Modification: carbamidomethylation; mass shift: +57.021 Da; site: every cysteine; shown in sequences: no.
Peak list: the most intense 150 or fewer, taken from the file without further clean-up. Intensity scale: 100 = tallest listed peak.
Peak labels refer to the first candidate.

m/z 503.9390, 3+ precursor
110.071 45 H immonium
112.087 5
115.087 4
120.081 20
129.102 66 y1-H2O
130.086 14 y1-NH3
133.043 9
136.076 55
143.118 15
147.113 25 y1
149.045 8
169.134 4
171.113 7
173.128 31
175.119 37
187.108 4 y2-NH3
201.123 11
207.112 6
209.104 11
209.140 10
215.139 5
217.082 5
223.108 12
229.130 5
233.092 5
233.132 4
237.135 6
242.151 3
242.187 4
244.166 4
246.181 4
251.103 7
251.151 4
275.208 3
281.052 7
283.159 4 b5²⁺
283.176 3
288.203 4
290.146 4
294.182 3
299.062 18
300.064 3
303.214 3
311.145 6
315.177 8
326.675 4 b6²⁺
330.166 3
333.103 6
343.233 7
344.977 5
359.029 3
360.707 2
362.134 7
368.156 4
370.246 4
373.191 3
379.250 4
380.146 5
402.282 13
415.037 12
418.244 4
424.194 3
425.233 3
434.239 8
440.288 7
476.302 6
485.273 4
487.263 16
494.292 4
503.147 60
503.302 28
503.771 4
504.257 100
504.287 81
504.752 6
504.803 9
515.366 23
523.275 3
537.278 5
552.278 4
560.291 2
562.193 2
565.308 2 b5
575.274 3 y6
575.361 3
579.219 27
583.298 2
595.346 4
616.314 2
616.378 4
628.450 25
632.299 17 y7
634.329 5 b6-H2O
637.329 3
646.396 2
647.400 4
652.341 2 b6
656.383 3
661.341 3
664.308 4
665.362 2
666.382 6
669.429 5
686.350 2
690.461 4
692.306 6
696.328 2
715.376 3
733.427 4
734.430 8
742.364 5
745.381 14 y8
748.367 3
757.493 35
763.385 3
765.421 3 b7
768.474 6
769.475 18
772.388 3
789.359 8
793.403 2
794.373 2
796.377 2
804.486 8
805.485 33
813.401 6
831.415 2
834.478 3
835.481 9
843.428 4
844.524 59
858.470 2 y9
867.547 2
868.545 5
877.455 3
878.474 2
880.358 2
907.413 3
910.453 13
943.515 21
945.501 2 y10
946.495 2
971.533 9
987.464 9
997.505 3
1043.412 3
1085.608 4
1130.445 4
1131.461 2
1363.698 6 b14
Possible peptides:
1. KGEIHSLLGENGAGK (high, 90%)
PTMs: none
Chemical formula: C64H108N20O22
Calculated monoisotopic mass: 1508.7947 Da
Error: +0.3 ppm
Cleavages seen: 6 of 14
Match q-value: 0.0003
Order taken from the database: K1-H5, E10-G14

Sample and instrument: Digestion was done with trypsin. Measurements were performed with Orbitrap Exploris 480 as the instrument.